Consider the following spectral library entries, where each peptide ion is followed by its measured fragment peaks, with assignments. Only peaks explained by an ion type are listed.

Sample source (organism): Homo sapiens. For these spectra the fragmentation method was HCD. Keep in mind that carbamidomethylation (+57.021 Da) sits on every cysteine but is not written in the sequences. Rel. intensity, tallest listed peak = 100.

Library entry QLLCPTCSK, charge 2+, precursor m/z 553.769
84.0447	15	imm(Q-NH3)
84.0813	12	imm(K-NH3)
86.0968	76	imm(L/I)
101.0711	14	a1+
129.1022	16	y1-H2O+
130.0858	13	y1-NH3+
133.0430	52	imm(C(cam))
147.1126	20	y1+
214.1546	45	a2+
224.1388	24	b2-H2O+
225.1238	4	b2-NH3+
234.1453	9	y2+
242.1497	20	b2+
274.1231	9	int LC
337.2248	8	b3-H2O+
338.2081	11	b3-NH3+
355.2344	13	b3+
359.1399	7	int CPT
367.6524	3	y6-H2O++
376.6567	12	y6++
394.1754	21	y3+
495.2249	11	y4+
497.2566	3	b4-H2O+
544.7643	70	parent-H2O++
574.2674	8	y5-H2O+
592.2750	100	y5+
734.2975	4	y6-H2O+
735.2833	7	y6-NH3+
752.3077	38	y6+
865.3872	39	y7+
Certainty: 99%

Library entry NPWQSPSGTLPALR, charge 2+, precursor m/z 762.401
159.0917	64	imm(W)
167.0815	3	int SP-H2O
175.1188	17	y1+
184.1083	14	a2+
185.0920	2	int SP
194.0933	2	b2-H2O+
195.0765	11	b2-NH3+
198.0881	2	int QS-H2O
212.1026	12	b2+
216.0983	5	int QS
256.1445	12	int PW-CO
282.1796	3	int LPA
284.1393	22	int PW
315.1453	10	int WQ
380.1713	7	b3-H2O+
381.1549	24	b3-NH3+
398.1819	32	b3+
402.1776	2	int WQS
412.1966	13	int PWQ
439.2655	10	y4-NH3+
456.2951	27	y4+
509.2118	6	b4-NH3+
526.2408	3	b4+
569.3750	7	y5+
596.2495	5	b5-NH3+
727.4460	11	y7+
814.4750	15	y8+
893.5173	6	y9-H2O+
911.5300	100	y9+
980.5531	5	y10-H2O+
981.5396	3	y10-NH3+
998.5629	79	y10+
1108.6049	8	y11-H2O+
1109.5979	17	y11-NH3+
1126.6195	39	y11+
1312.6962	11	y12+
Certainty: 99%

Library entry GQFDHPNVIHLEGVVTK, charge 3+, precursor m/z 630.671
101.0716	28	imm(Q)
110.0718	100	imm(H)
120.0812	40	imm(F)
129.1025	57	y1-H2O+
130.0865	41	y1-NH3+
147.1130	58	y1+
169.0612	37	b2-NH3+
183.1134	18	int VT-H2O
186.0876	81	b2+
201.1238	64	int VT
230.1501	16	y2-H2O+
248.1608	53	y2+
253.0936	14	int DH
330.2030	20	y3-NH3+
347.2295	17	y3+
400.1622	16	int FDH
441.7555	38	y8++
503.3235	22	y5+
568.9767	22	y15+++
573.2808	42	b10++
585.2418	37	b5+
624.9962	32	parent-NH3+++
632.3633	63	y6+
653.3824	69	y12++
694.3409	21	b12++
712.9097	17	y13-H2O++
721.9135	20	y13++
722.8508	42	b13++
745.4462	53	y7+
772.3849	42	b14++
779.4270	21	y14++
852.9578	48	y15++
882.5071	53	y8+
895.4056	40	b8+
1008.4922	50	b9+
1305.7435	16	y12+
Certainty: 99%